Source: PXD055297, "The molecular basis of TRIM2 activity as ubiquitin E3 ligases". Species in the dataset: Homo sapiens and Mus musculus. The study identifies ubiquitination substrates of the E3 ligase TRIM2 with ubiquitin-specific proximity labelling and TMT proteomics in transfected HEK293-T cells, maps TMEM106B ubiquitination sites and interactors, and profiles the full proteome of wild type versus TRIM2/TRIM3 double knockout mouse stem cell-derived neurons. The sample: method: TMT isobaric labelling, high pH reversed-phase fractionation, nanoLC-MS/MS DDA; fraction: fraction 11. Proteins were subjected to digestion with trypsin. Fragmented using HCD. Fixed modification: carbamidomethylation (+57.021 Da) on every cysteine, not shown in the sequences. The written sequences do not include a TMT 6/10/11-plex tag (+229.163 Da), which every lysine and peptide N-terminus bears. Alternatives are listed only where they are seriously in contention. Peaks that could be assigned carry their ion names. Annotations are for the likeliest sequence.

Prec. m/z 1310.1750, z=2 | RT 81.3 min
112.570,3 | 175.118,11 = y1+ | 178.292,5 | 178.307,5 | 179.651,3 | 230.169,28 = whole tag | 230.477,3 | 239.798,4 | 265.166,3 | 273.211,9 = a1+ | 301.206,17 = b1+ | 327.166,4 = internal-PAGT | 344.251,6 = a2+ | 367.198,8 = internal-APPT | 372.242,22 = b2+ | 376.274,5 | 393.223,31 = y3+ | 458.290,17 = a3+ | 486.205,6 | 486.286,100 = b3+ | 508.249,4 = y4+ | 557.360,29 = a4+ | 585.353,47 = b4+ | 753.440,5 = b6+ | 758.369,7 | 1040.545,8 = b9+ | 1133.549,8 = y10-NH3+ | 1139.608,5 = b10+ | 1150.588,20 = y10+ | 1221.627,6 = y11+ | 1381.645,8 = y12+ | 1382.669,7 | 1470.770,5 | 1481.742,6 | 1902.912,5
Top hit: AANVPAGTEVVCAPPTAYIDFAR (prob. 99%)
Monoisotopic mass: 2618.3366 Da
Error: -0.4 ppm
Bond coverage: 13 of 22
Protein match: Triosephosphate isomerase (Tpi1, P17751)
Location: 31-53
Organism: Mus musculus
Observed mass: 2618.335 Da
Cleavage: one end was not made by the enzyme
Order not shown by the fragments: P5-A6, G7-E9, P14-I19, F21-A22